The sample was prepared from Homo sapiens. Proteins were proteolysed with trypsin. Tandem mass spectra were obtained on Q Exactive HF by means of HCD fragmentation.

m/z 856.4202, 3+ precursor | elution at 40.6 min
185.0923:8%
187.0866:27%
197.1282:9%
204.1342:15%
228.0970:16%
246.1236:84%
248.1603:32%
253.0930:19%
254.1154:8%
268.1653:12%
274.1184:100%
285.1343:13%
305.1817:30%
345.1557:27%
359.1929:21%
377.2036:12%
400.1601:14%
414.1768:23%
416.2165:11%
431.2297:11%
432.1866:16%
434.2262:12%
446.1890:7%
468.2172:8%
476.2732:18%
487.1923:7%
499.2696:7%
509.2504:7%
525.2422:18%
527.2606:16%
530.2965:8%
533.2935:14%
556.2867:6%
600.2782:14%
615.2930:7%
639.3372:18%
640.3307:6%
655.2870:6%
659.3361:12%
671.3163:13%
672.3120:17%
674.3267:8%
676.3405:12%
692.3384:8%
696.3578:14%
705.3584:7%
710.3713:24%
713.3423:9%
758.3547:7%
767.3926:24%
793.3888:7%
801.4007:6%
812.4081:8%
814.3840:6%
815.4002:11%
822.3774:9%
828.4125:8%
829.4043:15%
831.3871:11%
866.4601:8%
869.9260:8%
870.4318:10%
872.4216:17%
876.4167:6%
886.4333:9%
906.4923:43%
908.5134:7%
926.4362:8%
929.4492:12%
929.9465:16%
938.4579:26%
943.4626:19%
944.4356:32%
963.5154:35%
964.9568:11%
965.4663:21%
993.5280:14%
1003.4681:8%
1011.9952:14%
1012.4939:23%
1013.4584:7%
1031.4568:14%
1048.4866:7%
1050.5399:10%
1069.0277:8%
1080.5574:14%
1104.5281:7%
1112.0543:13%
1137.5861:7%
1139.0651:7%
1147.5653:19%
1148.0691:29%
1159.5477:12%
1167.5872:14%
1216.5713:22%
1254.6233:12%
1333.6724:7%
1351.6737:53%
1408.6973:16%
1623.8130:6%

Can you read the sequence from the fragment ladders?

A precursor at m/z 856.4202 with charge 3+ means a neutral mass of 2566.239 Da.

From a start of water plus a proton (19.018), the y ions read from the C-terminal end:
y2 248.1603: +229.1425 = a gap consistent with K + T
y3 377.2036: +129.0433 = E
y4 476.2732: +99.0696 = V
y5 639.3372: +163.0640 = Y
y6 710.3713: +71.0341 = A
y8 906.4923: +196.1210 = a gap consistent with P + V
y9 993.5280: +87.0357 = S
y10 1080.5574: +87.0294 = S
y11 1167.5872: +87.0298 = S
y12 1254.6233: +87.0361 = S
y13 1351.6737: +97.0504 = P
y(n) 1623.8130: +272.1393 = residues left unassigned
Remainder from the last y ion to MH+: 943.43 = residues left unassigned

The b ions, taken from the N-terminus, build up from a proton (1.007):
b2 274.1184: +273.1111 = a gap consistent with C(+57.02) + L/I, or S + W
b3 345.1557: +71.0373 = A
b4 432.1866: +87.0309 = S
b6 692.3384: +260.1518 = a gap consistent with F + L/I
b7 829.4043: +137.0659 = H
b8 944.4356: +115.0313 = D
b9 1031.4568: +87.0212 = S
b10 1216.5713: +185.1145 = K(+57.02)

These steps get as far as [273.1111]AS[260.1518]HDSK[Carbamidomethyl]PSSSS[196.1210]AYVE[229.1425], leaving the gaps open.

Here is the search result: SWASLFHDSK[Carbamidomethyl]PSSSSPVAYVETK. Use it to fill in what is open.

SW weighs 273.111, for the gap of 273.1111.
LF weighs 260.152, for the gap of 260.1518.
PV weighs 196.121, for the gap of 196.1210.
TK weighs 229.143, for the gap of 229.1425.
The whole peptide comes to 2566.234 Da, against 2566.239 measured.

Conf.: high, 90%
Ion assignments:
274.1184 → b2
246.1236 → a2
1351.6737 → y13
906.4923 → y8
248.1603 → y2
944.4356 → b8
1148.0691 → y21^2+i
345.1557 → b3
938.4579 → y17^2
710.3713 → y6
414.1768 → b4-18
1012.4939 → y18^2+i
1216.5713 → b10
359.1929 → y3-18
965.4663 → b18^2+i
1147.5653 → y21^2
253.0930 → internal-HD
639.3372 → y5
525.2422 → internal-HDSK[Carbamidomethyl]
476.2732 → y4
929.9465 → y17-17^2
527.2606 → b5-18
432.1866 → b4
829.4043 → b7
993.5280 → y9
600.2782 → b10-17^2
1167.5872 → y11
1011.9952 → y18^2
1031.4568 → b9
400.1601 → internal-FHD
1080.5574 → y10
1112.0543 → y20^2
285.1343 → internal-FH
268.1653 → internal-PVA
1254.6233 → y12
377.2036 → y3
676.3405 → y13^2
929.4492 → b17^2
659.3361 → internal-PVAYVE
964.9568 → b18^2
831.3871 → b15^2
431.2297 → internal-PVAY
870.4318 → y16^2+i
197.1282 → internal-PV
822.3774 → b15-18^2
692.3384 → b6
812.4081 → y15^2
1003.4681 → y18-17^2
869.9260 → y16^2
185.0923 → internal-PS
674.3267 → b6-18
530.2965 → internal-PVAYV
1139.0651 → y21-17^2
487.1923 → internal-FHDS
1013.4584 → b9-18
1333.6724 → y13-18
446.1890 → internal-PSSSS
1623.8130 → y15
801.4007 → a7